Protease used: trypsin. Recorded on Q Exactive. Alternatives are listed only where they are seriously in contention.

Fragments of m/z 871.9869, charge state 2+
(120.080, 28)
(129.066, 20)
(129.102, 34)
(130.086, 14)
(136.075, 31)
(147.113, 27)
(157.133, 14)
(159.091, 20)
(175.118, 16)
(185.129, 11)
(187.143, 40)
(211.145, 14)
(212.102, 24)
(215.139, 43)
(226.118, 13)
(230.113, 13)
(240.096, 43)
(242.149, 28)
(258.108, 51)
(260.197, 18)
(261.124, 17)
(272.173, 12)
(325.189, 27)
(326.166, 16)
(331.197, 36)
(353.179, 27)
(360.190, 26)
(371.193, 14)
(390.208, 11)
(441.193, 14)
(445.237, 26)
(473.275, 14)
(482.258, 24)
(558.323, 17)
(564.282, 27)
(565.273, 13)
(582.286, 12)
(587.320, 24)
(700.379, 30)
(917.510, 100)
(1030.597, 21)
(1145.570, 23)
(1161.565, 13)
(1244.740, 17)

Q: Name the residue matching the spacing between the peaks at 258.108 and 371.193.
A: The difference is 113.085, which corresponds to leucine or isoleucine (L/I), residue mass 113.084.

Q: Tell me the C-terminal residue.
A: Lysine, K.

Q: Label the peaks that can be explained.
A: [(917.510, "y8"), (258.108, "b2"), (240.096, "b2-18"), (215.139, "int TL"), (187.143, "int TL-28"), (331.197, "y3"), (129.102, "y1-18"), (136.075, "imm. Y"), (242.149, "int QL"), (325.189, "int LNP"), (147.113, "y1"), (353.179, "b3-18"), (360.190, "int PYV"), (445.237, "y4"), (587.320, "int PYVLN"), (212.102, "int NP"), (1030.597, "y9"), (558.323, "y5"), (1244.740, "y11"), (261.124, "int PY"), (371.193, "b3"), (211.145, "int IP"), (130.086, "y1-17"), (473.275, "int IPYV"), (230.113, "a2"), (582.286, "b5-18")]

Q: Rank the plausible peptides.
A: EQLQTLIPYVLNPSK
Probability correct: 99%

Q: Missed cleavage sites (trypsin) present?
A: None present.